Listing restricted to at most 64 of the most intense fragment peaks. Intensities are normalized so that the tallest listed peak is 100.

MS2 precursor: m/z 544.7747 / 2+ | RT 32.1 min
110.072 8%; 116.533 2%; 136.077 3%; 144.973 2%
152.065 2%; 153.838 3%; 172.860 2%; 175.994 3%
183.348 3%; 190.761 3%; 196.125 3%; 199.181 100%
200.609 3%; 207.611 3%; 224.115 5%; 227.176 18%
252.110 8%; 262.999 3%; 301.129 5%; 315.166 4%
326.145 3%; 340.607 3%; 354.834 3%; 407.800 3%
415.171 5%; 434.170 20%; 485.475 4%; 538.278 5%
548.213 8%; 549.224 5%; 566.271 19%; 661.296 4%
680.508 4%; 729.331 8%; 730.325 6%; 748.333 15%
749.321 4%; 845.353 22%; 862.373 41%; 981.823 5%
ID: LINSINHYD
Estimated confidence: 99%
PTMs: none | Monoisotopic mass: 1087.5298 Da | Precursor error: +4.6 ppm | Intensity explained: 72% | Cleavages seen: 5 of 8 | Measured neutral mass: 1087.535 Da | Order not shown by the fragments: H7-D9
Peak assignments: 110.072: imm H; 136.077: imm Y; 199.181: a2; 224.115: NH-CO internal; 227.176: b2; 252.110: NH internal; 301.129: HY internal; 315.166: INS internal; 434.170: y3; 548.213: y4; 661.296: y5; 730.325: y6-H2O; 748.333: y6; 845.353: y7-NH3; 862.373: y7

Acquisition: Sample organism: Homo sapiens. For these spectra the fragmentation method was HCD.